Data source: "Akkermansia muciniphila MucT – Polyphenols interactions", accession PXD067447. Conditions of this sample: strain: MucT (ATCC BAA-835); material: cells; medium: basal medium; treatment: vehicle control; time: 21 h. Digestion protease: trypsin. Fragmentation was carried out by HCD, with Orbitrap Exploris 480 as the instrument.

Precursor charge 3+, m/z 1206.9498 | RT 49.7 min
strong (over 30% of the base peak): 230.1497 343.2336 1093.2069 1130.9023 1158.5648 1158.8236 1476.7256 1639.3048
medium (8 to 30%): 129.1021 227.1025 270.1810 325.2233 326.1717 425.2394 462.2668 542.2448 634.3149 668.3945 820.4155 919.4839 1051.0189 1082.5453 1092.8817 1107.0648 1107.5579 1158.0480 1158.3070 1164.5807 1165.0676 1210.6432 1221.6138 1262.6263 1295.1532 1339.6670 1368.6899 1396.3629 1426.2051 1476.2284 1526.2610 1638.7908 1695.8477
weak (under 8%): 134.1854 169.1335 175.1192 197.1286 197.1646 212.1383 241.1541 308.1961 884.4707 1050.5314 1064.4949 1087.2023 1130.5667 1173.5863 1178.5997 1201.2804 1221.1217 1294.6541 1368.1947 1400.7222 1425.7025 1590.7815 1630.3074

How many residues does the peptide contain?
Number of residues: 32.

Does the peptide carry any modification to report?
Modifications to report: none.

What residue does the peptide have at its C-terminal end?
Arginine, symbol R.

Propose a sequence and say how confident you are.
TKLPEVTDFFIDLGMSKEEVEKYVSVGDSVTR, very high, 99%

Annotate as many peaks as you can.
343.2336 → b3
230.1497 → b2
1476.7256 → y26²⁺ 13C
325.2233 → b3-H2O
462.2668 → y4
820.4155 → y8
1082.5453 → y10
1107.5579 → y20²⁺ 13C
1295.1532 → y23²⁺ 13C
1638.7908 → y29²⁺
1221.6138 → y22²⁺ 13C
1426.2051 → y25²⁺ 13C
919.4839 → y9
1107.0648 → y20²⁺
668.3945 → b6
1476.2284 → y26²⁺
634.3149 → y6
1164.5807 → y21²⁺
326.1717 → internal PEV
1210.6432 → y11
1339.6670 → y12
542.2448 → internal PEVTD
1201.2804 → p-NH3³⁺
1221.1217 → y22²⁺
1368.1947 → y24²⁺
1294.6541 → y23²⁺
1425.7025 → y25²⁺
1050.5314 → y19²⁺
884.4707 → b8
1130.5667 → y30³⁺
1178.5997 → b10
1630.3074 → y29-NH3²⁺
175.1192 → y1
212.1383 → b2-H2O